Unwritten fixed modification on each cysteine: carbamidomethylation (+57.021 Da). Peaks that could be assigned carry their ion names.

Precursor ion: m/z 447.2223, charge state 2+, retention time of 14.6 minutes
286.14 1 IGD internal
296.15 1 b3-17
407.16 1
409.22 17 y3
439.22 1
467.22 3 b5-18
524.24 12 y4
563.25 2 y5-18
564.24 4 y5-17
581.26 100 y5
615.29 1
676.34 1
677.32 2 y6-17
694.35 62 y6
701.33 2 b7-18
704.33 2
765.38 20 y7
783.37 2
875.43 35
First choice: QAIGDFSR
ID confidence: 99%
Alternatives: none found
Mods: none; Error: -11.4 ppm; Protein's organism: Periconia digitata; Precursor neutral mass: 892.430 Da; Order taken from the database: F6-R8

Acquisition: The sample material stems from Periconia digitata. Proteomic data were generated to support genome annotation of the fungus Periconia digitata, grown in several liquid media. Mycelium proteins were extracted sequentially with different buffers and analysed by LC-MS/MS. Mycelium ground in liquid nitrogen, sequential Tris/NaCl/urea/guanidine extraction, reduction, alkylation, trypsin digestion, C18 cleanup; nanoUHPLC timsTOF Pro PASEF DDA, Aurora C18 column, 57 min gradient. Conditions of this sample: strain: Y3 (CNCM I-4278); material: mycelium. The peptides result from digestion with trypsin. Run on timsTOF Pro.